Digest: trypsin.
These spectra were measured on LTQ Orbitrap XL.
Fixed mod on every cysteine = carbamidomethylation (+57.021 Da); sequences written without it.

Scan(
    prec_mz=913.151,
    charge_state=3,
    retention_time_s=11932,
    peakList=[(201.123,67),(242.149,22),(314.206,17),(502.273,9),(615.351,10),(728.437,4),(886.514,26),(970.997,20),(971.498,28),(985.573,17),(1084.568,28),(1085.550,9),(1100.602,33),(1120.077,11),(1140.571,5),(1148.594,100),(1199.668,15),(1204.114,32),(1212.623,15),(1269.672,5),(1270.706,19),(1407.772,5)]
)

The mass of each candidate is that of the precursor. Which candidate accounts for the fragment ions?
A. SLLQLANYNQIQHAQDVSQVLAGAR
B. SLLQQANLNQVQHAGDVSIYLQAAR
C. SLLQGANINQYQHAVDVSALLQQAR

Candidate C: SLLQGANINQYQHAVDVSALLQQAR. b and y ions matched in the spectrum: 4 for A, 5 for B and 16 for C.

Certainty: 0.99
Interpreted peaks:
ion	m/z
y4	502.27
y5	615.35
y6	728.44
y8	886.51
y9	985.57
y10	1100.60
y11	1199.67
y12	1270.71
y13	1407.77
y17++	971.00
y19++	1084.57
y20++	1120.08
y21++	1148.59
y22++	1212.62
b2	201.12
b3	314.21
y22-NH3++	1204.11
int(LQ)	242.15
y17++ 13C	971.50